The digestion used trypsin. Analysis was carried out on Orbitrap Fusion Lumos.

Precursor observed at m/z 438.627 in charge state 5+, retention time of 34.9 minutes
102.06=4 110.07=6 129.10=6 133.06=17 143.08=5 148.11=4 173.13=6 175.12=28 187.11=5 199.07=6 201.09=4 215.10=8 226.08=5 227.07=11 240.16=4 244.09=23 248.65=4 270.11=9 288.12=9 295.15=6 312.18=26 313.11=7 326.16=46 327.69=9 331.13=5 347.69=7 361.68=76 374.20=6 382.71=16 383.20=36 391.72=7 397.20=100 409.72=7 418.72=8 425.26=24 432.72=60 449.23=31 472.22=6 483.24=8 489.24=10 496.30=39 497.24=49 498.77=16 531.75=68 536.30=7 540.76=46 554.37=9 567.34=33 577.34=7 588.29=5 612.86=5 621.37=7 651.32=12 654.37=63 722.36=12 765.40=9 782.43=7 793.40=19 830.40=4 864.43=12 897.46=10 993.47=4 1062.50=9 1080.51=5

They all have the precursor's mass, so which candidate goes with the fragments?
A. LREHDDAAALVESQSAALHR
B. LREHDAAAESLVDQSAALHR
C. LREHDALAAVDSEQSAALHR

B, that is, LREHDAAAESLVDQSAALHR.

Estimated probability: 99%
Marked peaks:
102.06: Imm-E
110.07: Imm-H
143.08: internal-AA
175.12: y1
187.11: internal-VD-CO
201.09: internal-AE
215.10: internal-VD
244.09: internal-DQ
248.65: y4 2+
270.11: internal-AES-H2O
288.12: internal-AES
295.15: y2-NH3
312.18: y2
313.11: internal-DQS-H2O
326.16: b5 2+
327.69: y6 2+
331.13: internal-DQS
361.68: b6 2+
382.71: y7-H2O 2+
383.20: y7-NH3 2+
391.72: y7 2+
397.20: b7 2+
425.26: y3
432.72: b8 2+
449.23: y8 2+
496.30: y4
497.24: b9 2+
498.77: y9 2+
531.75: b10-H2O 2+
536.30: b4
540.76: b10 2+
567.34: y5
588.29: b11-H2O 2+
651.32: b5
654.37: y6
722.36: b6
765.40: y7-NH3
782.43: y7
793.40: b7
864.43: b8
897.46: y8
993.47: b9
1062.50: b10-H2O
1080.51: b10